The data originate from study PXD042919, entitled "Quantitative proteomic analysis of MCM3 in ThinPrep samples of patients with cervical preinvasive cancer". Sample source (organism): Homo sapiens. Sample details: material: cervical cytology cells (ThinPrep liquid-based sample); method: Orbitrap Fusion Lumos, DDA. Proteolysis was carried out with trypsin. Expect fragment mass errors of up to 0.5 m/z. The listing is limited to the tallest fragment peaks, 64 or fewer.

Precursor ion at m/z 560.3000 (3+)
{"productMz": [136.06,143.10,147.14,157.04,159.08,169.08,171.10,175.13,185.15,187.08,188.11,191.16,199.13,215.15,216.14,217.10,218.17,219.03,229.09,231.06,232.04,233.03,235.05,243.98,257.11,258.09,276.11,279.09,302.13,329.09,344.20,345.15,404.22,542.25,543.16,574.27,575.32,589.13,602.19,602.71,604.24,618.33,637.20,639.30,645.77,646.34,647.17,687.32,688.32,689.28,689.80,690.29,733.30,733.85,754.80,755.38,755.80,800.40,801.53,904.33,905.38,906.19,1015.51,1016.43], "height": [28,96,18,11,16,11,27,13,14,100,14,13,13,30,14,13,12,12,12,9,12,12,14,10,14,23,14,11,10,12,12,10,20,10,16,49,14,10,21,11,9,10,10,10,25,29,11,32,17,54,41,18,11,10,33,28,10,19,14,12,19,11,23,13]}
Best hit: GLMSSGMSQLIGLKEK
Match confidence: 99%
Also possible: none found
Modified residues: none
Formula: C71H127N19O23S2
Mass error: -0.7 ppm
Share of listed intensity explained: 42%
Source protein: Plakophilin-1 (PKP1, Q13835)
Position in protein: 580-595
Taxon: Homo sapiens
Precursor neutral mass: 1677.878 Da
Order taken from the database: G1-L2, G6-M7, S8-Q9, G12-L13
Peak assignments:
143.10: a2
689.28: y13++
574.27: y5
754.80: y14++
687.32: y6
171.10: b2
645.77: y12++
258.09: y2-H2O
1015.51: y9
602.19: y11++
404.22: y3
800.40: y7
147.14: y1
688.32: y6 13C
575.32: y5 13C
276.11: y2
1016.43: y9 13C
344.20: y6++
302.13: b3